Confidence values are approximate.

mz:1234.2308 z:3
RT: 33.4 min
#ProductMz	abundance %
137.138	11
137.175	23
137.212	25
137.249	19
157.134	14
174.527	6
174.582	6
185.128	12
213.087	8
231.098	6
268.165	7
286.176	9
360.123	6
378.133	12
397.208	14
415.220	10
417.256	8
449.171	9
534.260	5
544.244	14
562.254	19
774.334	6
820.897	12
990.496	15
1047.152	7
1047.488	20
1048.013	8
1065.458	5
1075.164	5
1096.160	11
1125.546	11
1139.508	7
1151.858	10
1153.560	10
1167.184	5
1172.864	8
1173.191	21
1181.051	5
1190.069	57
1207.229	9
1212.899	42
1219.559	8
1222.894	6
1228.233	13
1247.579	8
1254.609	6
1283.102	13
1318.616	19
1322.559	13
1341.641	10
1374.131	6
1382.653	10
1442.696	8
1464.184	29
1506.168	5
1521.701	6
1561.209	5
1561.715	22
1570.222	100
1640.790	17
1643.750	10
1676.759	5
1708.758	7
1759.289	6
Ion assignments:
m/z 157.134: a2
m/z 185.128: b2
m/z 213.087: internal PD
m/z 231.098: internal TE
m/z 268.165: b3-H2O
m/z 286.176: b3
m/z 360.123: internal M(ox)PD
m/z 378.133: internal TEM(ox)
m/z 397.208: b4-H2O
m/z 415.220: b4
m/z 417.256: y3
m/z 534.260: a5
m/z 544.244: b5-H2O
m/z 562.254: b5
m/z 774.334: b7
m/z 820.897: y15++
m/z 990.496: y9
m/z 1047.488: y19++
m/z 1065.458: b9
m/z 1125.546: y20++
m/z 1153.560: y10
m/z 1172.864: y31+++
m/z 1173.191: y31+++ isotope
m/z 1190.069: y21++
m/z 1212.899: prec-CH4SO+++
m/z 1228.233: prec-H2O+++
m/z 1247.579: y22++
m/z 1254.609: y11
m/z 1283.102: y23++
m/z 1318.616: y24++
m/z 1322.559: b12
m/z 1341.641: y12
m/z 1374.131: y25-NH3++
m/z 1382.653: y25++
m/z 1442.696: y13
m/z 1464.184: y26++
m/z 1521.701: y27++
m/z 1561.209: y28-H2O++
m/z 1561.715: y28-NH3++
m/z 1570.222: y28++
m/z 1640.790: y15
m/z 1643.750: y29++
Proposed sequence: ALTEM(ox)PDYQAADERPNNQPTTSTYGTANTENRK
Match confidence: secure, 99%
Modifications: oxidation on M5; Theoretical neutral mass: 3699.6707 Da; Mass error: -0.0 ppm; Share of listed intensity explained: 76%; Bonds covered: 20 of 32; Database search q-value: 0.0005; Protein match: Condensin complex subunit dpy-26 (dpy-26, G5EGE9); Species: Caenorhabditis elegans; Neutral mass: 3699.671 Da

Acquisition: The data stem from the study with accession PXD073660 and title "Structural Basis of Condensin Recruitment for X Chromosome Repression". The material is from Caenorhabditis elegans. The sample: treatment: BS3 cross-linking; dose: 0.5 mM BS3; extract: in-gel trypsin digest of cross-linked bands. Protein digestion was performed with trypsin. Spectra from Orbitrap Ascend.